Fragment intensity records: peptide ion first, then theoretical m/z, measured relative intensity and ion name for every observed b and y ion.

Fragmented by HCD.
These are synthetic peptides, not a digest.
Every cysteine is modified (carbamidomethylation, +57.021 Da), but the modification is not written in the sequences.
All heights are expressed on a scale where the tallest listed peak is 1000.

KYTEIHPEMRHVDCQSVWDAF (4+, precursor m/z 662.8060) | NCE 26
-----
1. 166.0863  1000 y1
2. 237.1234  287 y2
3. 292.1656  36 b2
4. 352.1503  27 y3
5. 386.7030  26 b6 2+
6. 538.2296  32 y4
7. 565.2710  17 b9 2+
8. 599.6118  17 b14 3+
9. 635.3399  19 b5
10. 642.2979  178 b15 3+
11. 643.3215  30 b10 2+
12. 671.3086  518 b16 3+
13. 704.3314  356 b17 3+
14. 761.3852  64 b12 2+
15. 766.3578  121 b18 3+
16. 772.3988  84 b6
17. 804.7002  893 b19 3+
18. 818.8987  63 b13 2+
19. 828.3792  209 b20 3+
20. 898.9140  30 b14 2+
21. 962.9433  47 b15 2+
22. 1006.4593  95 b16 2+
23. 1007.4384  50 y16 2+
24. 1055.9935  237 b17 2+
25. 1206.5466  37 b19 2+
-----

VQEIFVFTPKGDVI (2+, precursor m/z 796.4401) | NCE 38
-----
1. 132.1019  40 y1
2. 228.1343  1000 b2
3. 231.1703  29 y2
4. 357.1768  844 b3
5. 470.2609  68 b4
6. 531.3137  123 y5
7. 617.3293  32 b5
8. 628.3665  952 y6
9. 729.4141  186 y7
10. 876.4825  75 y8
11. 975.5510  49 y9
12. 1122.6194  63 y10
13. 1361.7100  16 b12
14. 1364.7460  18 y12
-----

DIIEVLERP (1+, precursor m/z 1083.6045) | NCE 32
-----
1. 116.0706  37 y1
2. 229.1183  251 b2
3. 272.1717  487 y2
4. 342.2024  378 b3
5. 401.2143  53 y3
6. 471.2449  809 b4
7. 514.2984  53 y4
8. 570.3134  521 b5
9. 613.3668  480 y5
10. 683.3974  131 b6
11. 812.4400  68 b7
12. 968.5775  1000 y8
-----

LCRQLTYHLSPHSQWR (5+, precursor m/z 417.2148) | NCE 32
-----
1. 175.1190  219 y1
2. 274.1220  13 b2
3. 279.6445  24 b4 2+
4. 288.6481  13 y4 2+
5. 357.1775  339 y5 2+
6. 358.1834  24 b8 3+
7. 361.1983  262 y2
8. 383.1967  217 y9 3+
9. 405.7039  329 y6 2+
10. 430.2231  50 b3
11. 437.5511  41 y10 3+
12. 449.2199  135 y7 2+
13. 471.2337  69 y11 3+
14. 489.2568  293 y3
15. 505.7620  82 y8 2+
16. 536.7715  149 b8 2+
17. 558.2817  305 b4
18. 574.2914  176 y9 2+
19. 576.2889  1000 y4
20. 636.8295  17 b10 2+
21. 655.8231  37 y10 2+
22. 713.3478  160 y5
23. 810.4006  282 y6
24. 897.4326  308 y7
25. 935.4767  43 b7
26. 1010.5167  106 y8
27. 1072.5356  21 b8
-----

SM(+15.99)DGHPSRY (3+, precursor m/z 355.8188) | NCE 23
-----
1. 235.0747  70 b2
2. 261.6372  682 y4 2+
3. 272.5946  120 b5 2+
4. 330.1666  94 y5 2+
5. 358.6774  114 y6 2+
6. 416.1908  1000 y7 2+
7. 425.2143  110 y3
8. 489.7085  461 y8 2+
9. 522.2671  723 y4
10. 544.1820  71 b5
-----